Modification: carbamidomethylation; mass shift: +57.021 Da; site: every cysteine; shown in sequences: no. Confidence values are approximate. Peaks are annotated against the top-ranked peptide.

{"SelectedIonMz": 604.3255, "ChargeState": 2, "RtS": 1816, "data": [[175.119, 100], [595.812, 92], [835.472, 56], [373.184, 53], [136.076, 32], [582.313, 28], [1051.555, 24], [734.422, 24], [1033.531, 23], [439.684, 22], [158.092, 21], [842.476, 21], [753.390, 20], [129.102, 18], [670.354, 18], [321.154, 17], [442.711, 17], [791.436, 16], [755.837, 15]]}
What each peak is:
| m/z | ion |
|---|---|
| 175.12 | y1 |
| 734.42 | y6 |
| 835.47 | y7 |
| 1051.56 | y9 |
| 373.18 | b3 |
| 670.35 | b6 |
| 1033.53 | b9 |
| 158.09 | y1-NH3 |
| 321.15 | y2-NH3 |
| 753.39 | b7-H2O |
| 595.81 | precursor-NH3^2+ |
| 136.08 | immonium Y |
Leading candidate: RTDTPVTVYR (99%)
Modified residues: none
Molecular formula: C52H86N16O17
Precursor error: +0.6 ppm
Source protein: Aminopeptidase N (pepN, Q1LQ14)
Taxon: Cupriavidus metallidurans
Precursor neutral mass: 1206.636 Da
Order not shown by the fragments: T2-D3, P5-V6, T7-Y9

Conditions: The origin of the sample is Cupriavidus metallidurans CH34. Conditions of this sample: medium: Tris-buffered mineral salt medium with sodium gluconate. Peptides were produced with trypsin as the protease. Spectra were recorded on Orbitrap Exploris 480 using HCD fragmentation.